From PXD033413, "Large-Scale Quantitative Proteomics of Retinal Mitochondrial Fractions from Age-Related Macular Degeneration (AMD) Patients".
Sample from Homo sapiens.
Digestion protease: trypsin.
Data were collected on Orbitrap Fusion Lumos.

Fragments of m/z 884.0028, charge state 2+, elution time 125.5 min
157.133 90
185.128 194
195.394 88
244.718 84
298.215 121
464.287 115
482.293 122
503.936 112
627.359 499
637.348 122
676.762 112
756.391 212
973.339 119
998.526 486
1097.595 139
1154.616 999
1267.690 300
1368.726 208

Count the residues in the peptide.
The peptide has 17 residues.

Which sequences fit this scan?
AILTTIGVLEEPLGNAR (confidence 99%)

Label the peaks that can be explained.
{"a2": 157.13, "b2": 185.13, "b3": 298.22, "b5-H2O": 482.29, "y6": 627.36, "y7": 756.39, "y9": 998.53, "y10": 1097.60, "y11": 1154.62, "y12": 1267.69, "y13": 1368.73}

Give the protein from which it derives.
Serine/threonine-protein phosphatase 6 regulatory subunit 2 (PPP6R2, O75170), residues 327 to 343.

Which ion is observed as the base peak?
The annotation at m/z 1154.616 is y11, which stands for the last 11 residues (GVLEEPLGNAR), charge 1+.

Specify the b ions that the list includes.
b2 and b3.

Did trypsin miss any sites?
No site was missed.